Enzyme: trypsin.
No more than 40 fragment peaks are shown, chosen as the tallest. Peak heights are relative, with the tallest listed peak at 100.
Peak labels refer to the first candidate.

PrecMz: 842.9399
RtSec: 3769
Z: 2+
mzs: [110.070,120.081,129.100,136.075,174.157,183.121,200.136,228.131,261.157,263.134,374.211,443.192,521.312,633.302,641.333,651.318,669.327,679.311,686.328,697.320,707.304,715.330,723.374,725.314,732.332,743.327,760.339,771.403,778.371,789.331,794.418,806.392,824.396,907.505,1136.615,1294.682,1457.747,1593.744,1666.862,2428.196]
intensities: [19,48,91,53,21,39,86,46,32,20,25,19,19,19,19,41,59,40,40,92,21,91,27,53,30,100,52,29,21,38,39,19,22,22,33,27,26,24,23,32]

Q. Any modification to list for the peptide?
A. No, none to report.

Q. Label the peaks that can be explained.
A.
* 120.08 = imm. F
* 129.10 = y(1)-H2O
* 136.08 = imm. Y
* 200.14 = a(2)
* 228.13 = b(2)
* 261.16 = y(2)
* 521.31 = y(4)
* 723.37 = y(6)
* 778.37 = b(7)
* 794.42 = y(7)
* 907.51 = y(8)
* 1136.62 = y(10)
* 1294.68 = y(12)
* 1457.75 = y(13)

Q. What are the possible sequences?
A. {"QVYSATQLAAMFINK": "firm, 98%"}

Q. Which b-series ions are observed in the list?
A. b2 and b7.